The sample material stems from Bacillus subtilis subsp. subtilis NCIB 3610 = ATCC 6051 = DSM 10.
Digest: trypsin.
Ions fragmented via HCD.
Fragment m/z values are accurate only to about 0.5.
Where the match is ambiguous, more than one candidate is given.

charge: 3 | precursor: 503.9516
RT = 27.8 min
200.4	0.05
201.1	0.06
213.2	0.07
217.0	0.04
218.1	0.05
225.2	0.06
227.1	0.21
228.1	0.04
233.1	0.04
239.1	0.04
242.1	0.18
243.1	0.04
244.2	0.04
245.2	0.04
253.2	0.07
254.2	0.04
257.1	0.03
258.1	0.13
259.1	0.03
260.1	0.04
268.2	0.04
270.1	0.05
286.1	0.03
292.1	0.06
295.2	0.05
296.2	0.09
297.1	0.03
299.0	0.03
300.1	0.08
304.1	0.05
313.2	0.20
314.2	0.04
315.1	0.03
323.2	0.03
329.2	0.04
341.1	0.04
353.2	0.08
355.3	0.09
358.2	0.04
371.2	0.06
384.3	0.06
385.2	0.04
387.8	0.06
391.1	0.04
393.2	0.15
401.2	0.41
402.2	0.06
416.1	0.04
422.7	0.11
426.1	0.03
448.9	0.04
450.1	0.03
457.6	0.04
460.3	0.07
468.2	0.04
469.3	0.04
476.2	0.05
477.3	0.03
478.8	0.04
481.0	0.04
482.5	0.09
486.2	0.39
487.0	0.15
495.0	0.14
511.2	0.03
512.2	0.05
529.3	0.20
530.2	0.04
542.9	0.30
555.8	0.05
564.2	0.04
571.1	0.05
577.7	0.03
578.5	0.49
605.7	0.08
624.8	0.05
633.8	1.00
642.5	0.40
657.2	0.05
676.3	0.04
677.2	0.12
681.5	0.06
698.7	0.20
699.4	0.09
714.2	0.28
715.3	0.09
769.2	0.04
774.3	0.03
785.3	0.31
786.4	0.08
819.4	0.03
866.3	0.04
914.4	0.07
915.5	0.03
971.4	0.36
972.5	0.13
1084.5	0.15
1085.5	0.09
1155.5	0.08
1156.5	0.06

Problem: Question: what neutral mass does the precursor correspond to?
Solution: The neutral mass is 1508.833 Da, from (m/z − 1.00728) × 3.

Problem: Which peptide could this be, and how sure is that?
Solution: ILQALGEAGKQPER (firm, 99%)

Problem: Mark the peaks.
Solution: y12-H2O++ or y12-NH3++ (633.8) | y11++ (578.5) | y3 (401.2) | y12++ (642.5) | y9++ (486.2) | y9 (971.4) | y7 (785.3) | y10++ (542.9) | y6 (714.2) | b2 (227.1) | y4 (529.3) | y13++ (698.7) | y10 (1084.5) | y7++ (393.2) | y9 13C (972.5) | y10 13C (1085.5) | b10-H2O++ (482.5) | y6 13C (715.3) | b3 (355.3) | y7 13C (786.4) | y11 (1155.5) | y8 (914.4) | y3 13C (402.2) | y11 13C (1156.5) | y5 (657.2) | y2 (304.1) | y4-NH3 (512.2) | y8++ (457.6) | y4 13C (530.2) | b4 (426.1) | y2-H2O (286.1) | y8 13C (915.5)